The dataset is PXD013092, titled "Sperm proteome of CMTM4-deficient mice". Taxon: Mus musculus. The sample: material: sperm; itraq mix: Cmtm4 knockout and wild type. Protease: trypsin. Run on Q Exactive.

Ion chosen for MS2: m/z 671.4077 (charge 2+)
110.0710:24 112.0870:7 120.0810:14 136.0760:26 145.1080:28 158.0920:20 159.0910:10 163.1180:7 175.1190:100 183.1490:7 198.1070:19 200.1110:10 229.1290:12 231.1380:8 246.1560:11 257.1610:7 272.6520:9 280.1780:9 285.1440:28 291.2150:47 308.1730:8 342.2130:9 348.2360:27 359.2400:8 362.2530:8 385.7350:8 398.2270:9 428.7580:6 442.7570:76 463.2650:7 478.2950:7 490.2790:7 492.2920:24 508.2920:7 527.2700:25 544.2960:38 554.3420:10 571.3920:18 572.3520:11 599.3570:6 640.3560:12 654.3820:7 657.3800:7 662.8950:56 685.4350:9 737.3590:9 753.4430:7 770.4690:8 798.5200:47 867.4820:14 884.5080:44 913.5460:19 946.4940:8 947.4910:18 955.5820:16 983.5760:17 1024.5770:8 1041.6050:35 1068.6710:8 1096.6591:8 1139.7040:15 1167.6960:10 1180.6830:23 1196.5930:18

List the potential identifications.
[+144.1021]-RQDLLNVLAR, 0.99

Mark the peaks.
imm R-NH3 112.0870 | tag ion 145.1080 | y1-NH3 158.0920 | y1 175.1190 | y2-NH3 229.1290 | y2 246.1560 | y3-NH3 342.2130 | y3 359.2400 | b5²⁺ 385.7350 | b6²⁺ 442.7570 | b7²⁺ 492.2920 | b3-NH3 527.2700 | b3 544.2960 | y5 572.3520 | b4-NH3 640.3560 | b4 657.3800 | prec-NH3²⁺ 662.8950 | y6 685.4350 | b5-NH3 753.4430 | b5 770.4690 | y7 798.5200 | b6-NH3 867.4820 | b6 884.5080 | y8 913.5460 | a7 955.5820 | b7 983.5760 | y9-NH3 1024.5770 | y9 1041.6050 | a8 1068.6710 | b8 1096.6591 | a9 1139.7040 | b9 1167.6960

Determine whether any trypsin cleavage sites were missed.
Cleavage did not occur after R1; the total is 1.

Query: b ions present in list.
b3, b4, b5, b6, b7, b8 and b9.

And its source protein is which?
PAT complex subunit CCDC47 (Ccdc47, Q9D024), residues 227 to 236.

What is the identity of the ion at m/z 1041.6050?
You are looking at y9 at m/z 1041.6050, which corresponds to the last 9 residues (QDLLNVLAR), charge 1+.